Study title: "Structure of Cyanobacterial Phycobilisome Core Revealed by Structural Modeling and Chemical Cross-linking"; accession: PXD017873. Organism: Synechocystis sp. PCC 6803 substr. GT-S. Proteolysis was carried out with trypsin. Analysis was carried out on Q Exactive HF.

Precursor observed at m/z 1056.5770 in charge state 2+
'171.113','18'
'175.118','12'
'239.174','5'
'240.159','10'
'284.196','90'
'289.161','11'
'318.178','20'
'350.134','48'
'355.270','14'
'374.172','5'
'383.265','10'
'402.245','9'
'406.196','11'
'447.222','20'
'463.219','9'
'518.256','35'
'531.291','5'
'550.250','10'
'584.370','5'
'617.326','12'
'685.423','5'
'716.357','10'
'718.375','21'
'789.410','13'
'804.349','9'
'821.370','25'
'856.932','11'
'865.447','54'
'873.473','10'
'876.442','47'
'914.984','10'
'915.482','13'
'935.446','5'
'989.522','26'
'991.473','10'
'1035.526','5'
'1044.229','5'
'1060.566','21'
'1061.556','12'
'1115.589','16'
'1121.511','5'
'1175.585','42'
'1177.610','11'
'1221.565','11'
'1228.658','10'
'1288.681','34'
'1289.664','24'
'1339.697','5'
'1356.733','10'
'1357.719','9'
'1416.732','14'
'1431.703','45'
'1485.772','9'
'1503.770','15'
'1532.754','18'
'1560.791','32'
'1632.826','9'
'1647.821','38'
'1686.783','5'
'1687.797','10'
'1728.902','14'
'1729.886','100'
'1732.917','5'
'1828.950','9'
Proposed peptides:
1) AVIVPFEQLNQTLQQ[Deamidated]INR [95%]
Modifications: deamidation on Q15; Elemental formula: C94H154N26O29; Calculated mass: 2111.1375 Da; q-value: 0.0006; Stretches of unproven order: A1-V2, N10-Q11, T12-Q14
Identified fragments: 171.113 (b2) | 175.118 (y1) | 284.196 (b3) | 289.161 (y2) | 355.270 (a4) | 374.172 (internal-PFE) | 383.265 (b4) | 402.245 (y3) | 531.291 (y4) | 856.932 (y14-NH3^2) | 865.447 (y14^2) | 873.473 (y7) | 914.984 (y15^2) | 915.482 (y15^2 iso1) | 1115.589 (y9) | 1228.658 (y10) | 1339.697 (y11-NH3) | 1356.733 (y11) | 1485.772 (y12) | 1632.826 (y13) | 1729.886 (y14) | 1828.950 (y15)